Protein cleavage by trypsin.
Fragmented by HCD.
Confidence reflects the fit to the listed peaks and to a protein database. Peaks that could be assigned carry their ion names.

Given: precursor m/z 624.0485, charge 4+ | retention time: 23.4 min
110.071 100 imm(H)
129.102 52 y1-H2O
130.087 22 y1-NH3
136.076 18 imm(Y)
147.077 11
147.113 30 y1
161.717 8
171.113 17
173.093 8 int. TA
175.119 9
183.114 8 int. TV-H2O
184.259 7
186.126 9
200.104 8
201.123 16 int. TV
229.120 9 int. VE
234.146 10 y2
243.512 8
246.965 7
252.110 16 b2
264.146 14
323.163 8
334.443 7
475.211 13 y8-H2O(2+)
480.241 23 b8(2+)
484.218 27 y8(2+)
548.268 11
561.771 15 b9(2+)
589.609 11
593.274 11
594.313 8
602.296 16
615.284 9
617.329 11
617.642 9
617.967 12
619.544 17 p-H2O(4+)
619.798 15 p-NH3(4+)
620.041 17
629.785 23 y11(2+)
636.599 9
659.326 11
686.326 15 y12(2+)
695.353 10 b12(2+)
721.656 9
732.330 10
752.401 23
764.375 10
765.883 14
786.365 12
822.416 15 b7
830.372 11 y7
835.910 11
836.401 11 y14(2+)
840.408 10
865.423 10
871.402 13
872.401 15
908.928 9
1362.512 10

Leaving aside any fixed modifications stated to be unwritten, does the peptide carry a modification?
Yes, the peptide has carbamidomethylation on C16.

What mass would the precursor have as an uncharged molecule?
2492.165 Da, i.e. (m/z − 1.00728) × 4.

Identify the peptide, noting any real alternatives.
HNTVEQLHYIPGHHTC(+57.02)YTASK (prob. 0.99)

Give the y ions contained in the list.
y1, y2, y7, y8, y11, y12 and y14.

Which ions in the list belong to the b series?
b2, b7, b8, b9 and b12.